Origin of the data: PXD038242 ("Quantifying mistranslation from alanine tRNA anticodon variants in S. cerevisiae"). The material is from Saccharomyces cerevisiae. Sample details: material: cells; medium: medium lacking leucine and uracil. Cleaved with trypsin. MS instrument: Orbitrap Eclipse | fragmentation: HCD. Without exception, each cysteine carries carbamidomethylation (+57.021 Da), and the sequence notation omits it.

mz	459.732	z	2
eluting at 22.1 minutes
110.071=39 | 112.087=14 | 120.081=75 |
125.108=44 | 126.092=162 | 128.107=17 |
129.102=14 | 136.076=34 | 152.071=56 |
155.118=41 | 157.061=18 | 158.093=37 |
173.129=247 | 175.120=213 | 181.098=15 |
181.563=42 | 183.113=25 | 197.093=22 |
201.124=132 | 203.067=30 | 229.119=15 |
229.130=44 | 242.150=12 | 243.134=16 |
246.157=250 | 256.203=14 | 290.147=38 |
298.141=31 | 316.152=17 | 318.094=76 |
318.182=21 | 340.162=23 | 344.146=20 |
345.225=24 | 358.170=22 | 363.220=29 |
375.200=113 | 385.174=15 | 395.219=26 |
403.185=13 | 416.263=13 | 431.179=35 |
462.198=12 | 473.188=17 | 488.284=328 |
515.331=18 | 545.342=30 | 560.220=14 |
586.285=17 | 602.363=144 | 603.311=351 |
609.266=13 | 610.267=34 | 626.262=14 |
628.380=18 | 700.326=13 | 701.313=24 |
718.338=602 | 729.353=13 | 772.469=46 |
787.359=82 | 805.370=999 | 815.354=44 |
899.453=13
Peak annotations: y1 +R at 175.120, y2 +A at 246.157, y3 +E at 375.200, y4 +L at 488.284, y5 +D at 603.311, y6 +D at 718.338, y7 +S at 805.370, y7^2 at 403.185, b2 +LS at 201.124, b3 +D at 316.152, b4 +D at 431.179, y1-NH3 at 158.093, y2-NH3 at 229.130, y3-NH3 at 358.170, y5-NH3 at 586.285, y6-H2O at 700.326, y6-NH3 at 701.313, y7-H2O at 787.359, b2-H2O at 183.113, b3-H2O at 298.141, a2 at 173.129, SD internal at 203.067, DL internal at 229.119, LE internal at 243.134, SDD internal at 318.094, DDL internal at 344.146, DDLE internal at 473.188, imm(R-NH3) at 112.087
Possible identities: {"LSDDLEAR": 0.99}
Modifications: none
Cleavages seen: 7 of 7
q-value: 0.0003
Protein match: Protein CAF40 (CAF40, P53829)
Location: 324-331
Organism: Saccharomyces cerevisiae
Measured neutral mass: 917.449 Da
Order taken from the database: none